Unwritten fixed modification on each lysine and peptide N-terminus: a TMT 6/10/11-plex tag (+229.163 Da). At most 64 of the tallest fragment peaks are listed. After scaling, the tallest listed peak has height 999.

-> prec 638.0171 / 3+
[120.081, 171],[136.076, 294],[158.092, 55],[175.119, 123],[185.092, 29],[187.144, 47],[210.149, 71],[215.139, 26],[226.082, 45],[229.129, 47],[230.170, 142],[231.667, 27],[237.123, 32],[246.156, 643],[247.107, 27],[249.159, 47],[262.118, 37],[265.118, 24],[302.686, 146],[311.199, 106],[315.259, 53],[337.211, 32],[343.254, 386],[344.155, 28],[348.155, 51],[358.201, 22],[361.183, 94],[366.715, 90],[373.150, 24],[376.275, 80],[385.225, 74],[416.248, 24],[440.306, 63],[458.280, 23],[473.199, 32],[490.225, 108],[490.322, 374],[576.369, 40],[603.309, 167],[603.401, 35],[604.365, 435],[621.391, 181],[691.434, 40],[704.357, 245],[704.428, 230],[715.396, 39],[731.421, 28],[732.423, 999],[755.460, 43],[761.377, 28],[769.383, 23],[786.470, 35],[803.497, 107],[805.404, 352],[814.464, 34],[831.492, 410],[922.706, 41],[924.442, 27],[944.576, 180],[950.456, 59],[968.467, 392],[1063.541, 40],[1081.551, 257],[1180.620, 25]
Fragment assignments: 175.119 (y1+ +R); 246.156 (y2+ +A); 361.183 (y3+ +D); 490.225 (y4+ +E); 603.309 (y5+ +I); 704.357 (y6+ +T); 805.404 (y7+ +T); 968.467 (y8+ +Y); 1081.551 (y9+ +L); 1180.620 (y10+ +V); 343.254 (b1+ +L); 490.322 (b2+ +F); 604.365 (b3+ +N); 732.423 (b4+ +Q); 831.492 (b5+ +V); 944.576 (b6+ +L); 158.092 (y1-NH3+); 229.129 (y2-NH3+); 344.155 (y3-NH3+); 473.199 (y4-NH3+); 950.456 (y8-H2O+); 1063.541 (y9-H2O+); 715.396 (b4-NH3+); 814.464 (b5-NH3+); 315.259 (a1+); 576.369 (a3+); 704.428 (a4+); 803.497 (a5+); 187.144 (int. TI-CO); 215.139 (int. TI); 237.123 (int. YT-CO); 247.107 (int. YT-H2O); 262.118 (int. FN); 265.118 (int. YT); 120.081 (imm F); 136.076 (imm Y); 230.170 (tag ion)
Rank 1: LFNQVLYTTIEDAR
Estimated confidence: confident, 99%
Molecular formula: C84[13C]4H139N20[15N]O26
Theoretical neutral mass: 1911.0305 Da
Explained intensity: 82%
Bond coverage: 13 of 13
Protein: GH03980p (Hf, Q9VIQ4)
Precursor neutral mass: 1911.029 Da

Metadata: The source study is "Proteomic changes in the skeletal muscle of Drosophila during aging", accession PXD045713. The sample under study is from Drosophila melanogaster. The study asks how the skeletal muscle proteome of Drosophila changes with age, as part of work on the ubiquitin-conjugating enzyme UBE2D/eff in proteostasis. Thoraces from young (1-week) and old (8-week) male w1118 flies (5 biological replicates each) were TMT-labelled, pooled and fractionated, so every run holds all samples. Sample details: run type: fraction series; strain: w1118; material: thorax (skeletal muscle), male; mixed conditions: age 1 week and 8 weeks; fraction: 9. Proteolysis was carried out with trypsin. Precursors were fragmented using HCD; instrument: Orbitrap Fusion.